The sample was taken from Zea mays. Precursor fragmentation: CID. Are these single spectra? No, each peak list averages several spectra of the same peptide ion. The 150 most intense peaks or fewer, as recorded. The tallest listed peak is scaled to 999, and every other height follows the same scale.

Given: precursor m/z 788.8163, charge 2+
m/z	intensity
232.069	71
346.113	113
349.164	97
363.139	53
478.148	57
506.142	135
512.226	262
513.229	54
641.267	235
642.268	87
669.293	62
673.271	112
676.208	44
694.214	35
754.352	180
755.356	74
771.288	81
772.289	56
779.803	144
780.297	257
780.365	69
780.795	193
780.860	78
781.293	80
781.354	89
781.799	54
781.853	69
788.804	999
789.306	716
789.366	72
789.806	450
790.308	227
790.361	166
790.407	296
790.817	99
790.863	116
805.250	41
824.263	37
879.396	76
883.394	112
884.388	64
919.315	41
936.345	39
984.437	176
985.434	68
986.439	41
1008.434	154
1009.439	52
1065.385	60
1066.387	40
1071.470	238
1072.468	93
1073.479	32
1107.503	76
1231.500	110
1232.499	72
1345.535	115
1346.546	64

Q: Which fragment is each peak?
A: b_2 (232.07), b_3 (346.11), y_3 (349.16), a_4 (478.15), b_4 (506.14), y_4 (512.23), y_4 13C (513.23), y_5 (641.27), y_5 13C (642.27), y_11(2+) (673.27), b_6-H2O (676.21), b_6 (694.21), y_6 (754.35), y_6 13C (755.36), parent-H2O(2+) (779.80), parent-NH3(2+) (780.30), parent-NH3(2+) 13C (780.80), parent-NH3(2+) 13C2 (781.29), parent-NH3(2+) 13C3 (781.80), parent(2+) (788.80), parent(2+) 13C (789.31), parent(2+) 13C2 (789.81), parent(2+) 13C3 (790.31), b_7-H2O (805.25), y_7 (883.39), y_7 13C (884.39), b_8-NH3 (919.32), b_8 (936.35), y_8 (984.44), y_8 13C (985.43), y_8 13C2 (986.44), b_9 (1065.39), b_9 13C (1066.39), y_9 (1071.47), y_9 13C (1072.47), y_9 13C2 (1073.48), y_10 (1231.50), y_10 13C (1232.50), y_11 (1345.54), y_11 13C (1346.55)

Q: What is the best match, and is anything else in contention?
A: C[Carbamidomethyl]ANC[Carbamidomethyl]STELEYDSK
Estimated confidence: 99%

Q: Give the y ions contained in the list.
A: y3, y4, y5, y6, y7, y8, y9, y10 and y11.

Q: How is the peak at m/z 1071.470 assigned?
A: m/z 1071.470 is labelled y_9, which refers to the last 9 residues (STELEYDSK), charge 1+.

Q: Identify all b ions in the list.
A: b2, b3, b4, b6, b8 and b9.